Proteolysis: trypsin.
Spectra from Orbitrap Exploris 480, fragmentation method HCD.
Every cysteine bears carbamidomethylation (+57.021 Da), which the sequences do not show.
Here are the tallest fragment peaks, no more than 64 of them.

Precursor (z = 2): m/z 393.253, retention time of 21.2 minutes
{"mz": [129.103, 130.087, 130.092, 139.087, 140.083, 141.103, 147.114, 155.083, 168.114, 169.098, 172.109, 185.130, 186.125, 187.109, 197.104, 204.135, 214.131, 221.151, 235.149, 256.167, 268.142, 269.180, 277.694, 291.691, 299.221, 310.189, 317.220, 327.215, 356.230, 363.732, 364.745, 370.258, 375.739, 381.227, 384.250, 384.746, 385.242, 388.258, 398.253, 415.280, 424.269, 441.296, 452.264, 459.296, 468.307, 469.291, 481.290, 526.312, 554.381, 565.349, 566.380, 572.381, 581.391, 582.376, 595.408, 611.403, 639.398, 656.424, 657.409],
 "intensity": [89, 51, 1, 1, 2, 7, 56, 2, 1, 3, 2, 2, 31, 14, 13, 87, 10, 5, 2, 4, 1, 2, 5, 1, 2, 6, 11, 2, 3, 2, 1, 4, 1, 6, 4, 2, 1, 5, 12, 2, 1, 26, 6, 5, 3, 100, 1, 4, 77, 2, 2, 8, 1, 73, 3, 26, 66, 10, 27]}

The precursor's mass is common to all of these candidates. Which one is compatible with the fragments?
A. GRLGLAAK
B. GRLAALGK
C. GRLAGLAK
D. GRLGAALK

The answer is B. The counts of b and y ions that match are 7 for A, 15 for B, 9 for C and 8 for D.

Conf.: 0.99
Labelled peaks: b5 at 469.291; y1-H2O at 129.103; y2 at 204.135; a6 at 554.381; b6 at 582.376; b7 at 639.398; y1 at 147.114; y1-NH3 at 130.087; y2-H2O at 186.125; a5 at 441.296; a7 at 611.403; y2-NH3 at 187.109; b2-NH3 at 197.104; b4 at 398.253; y3 at 317.220; b2 at 214.131; y6 at 572.381; b4-NH3 at 381.227; b3-NH3 at 310.189; b5-NH3 at 452.264; y5 at 459.296; y4 at 388.258; internal LAA at 256.167; a4 at 370.258; precursor-H2O++ at 384.250; y7-NH3++ at 356.230; b5++ at 235.149; internal LA at 185.130; b3 at 327.215; precursor-NH3++ at 384.746; a3 at 299.221; b6-NH3 at 565.349; b6++ at 291.691; y7++ at 364.745